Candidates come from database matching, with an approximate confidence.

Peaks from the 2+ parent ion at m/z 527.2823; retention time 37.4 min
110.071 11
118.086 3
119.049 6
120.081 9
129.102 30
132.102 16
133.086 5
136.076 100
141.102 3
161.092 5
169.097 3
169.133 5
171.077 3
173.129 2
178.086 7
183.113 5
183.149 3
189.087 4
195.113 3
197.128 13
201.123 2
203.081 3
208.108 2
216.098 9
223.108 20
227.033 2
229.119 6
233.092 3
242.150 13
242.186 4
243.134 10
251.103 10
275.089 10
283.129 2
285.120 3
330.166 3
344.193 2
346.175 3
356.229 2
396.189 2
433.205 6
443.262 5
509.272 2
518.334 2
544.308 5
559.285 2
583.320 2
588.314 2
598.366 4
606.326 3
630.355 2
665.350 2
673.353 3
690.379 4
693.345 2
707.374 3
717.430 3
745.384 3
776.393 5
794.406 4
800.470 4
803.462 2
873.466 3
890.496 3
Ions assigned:
- imm. Y, 136.076
- a2, 223.108
- y1, 132.102
- y2-H2O, 242.150
- y2-NH3, 243.134
- b2, 251.103
- int NT, 216.098
- b7-H2O, 776.393
- int SLKN, 443.262
- int SL-H2O, 183.113
- int TS-CO, 161.092
- y6, 690.379
- int LK, 242.186
- b7, 794.406
- int TS, 189.087
- b5, 606.326
- y3-NH3, 330.166
- y6-NH3, 673.353
- b6, 707.374
- b2-H2O, 233.092
- b3-H2O, 346.175
- int TS-H2O, 171.077
- y8-NH3, 873.466
- y8, 890.496
- int SL, 201.123
- int SL-CO, 173.129
- y7, 803.462
- int KNT, 344.193
- int LKN, 356.229
- b5-H2O, 588.314
Proposed peptide: YSLKNTSQL
Posterior probability: 99%
Formula: C46H76N12O16 | Explained intensity: 59% | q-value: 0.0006 | Source protein: Little elongation complex subunit 1 (ICE1, Q9Y2F5) | Residues: 1243-1251 | Observed mass: 1052.550 Da | Stretches of unproven order: K4-N5

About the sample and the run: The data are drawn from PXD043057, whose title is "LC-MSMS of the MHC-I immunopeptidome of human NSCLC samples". The sample was prepared from Homo sapiens. Experimental condition: material: lung tumor tissue; clinical group: non-small cell lung carcinoma; extract: MHC class I immunoprecipitation (W6/32), eluted peptides. Digestion protocol: none (no protease). Instrument of acquisition: orbitrap.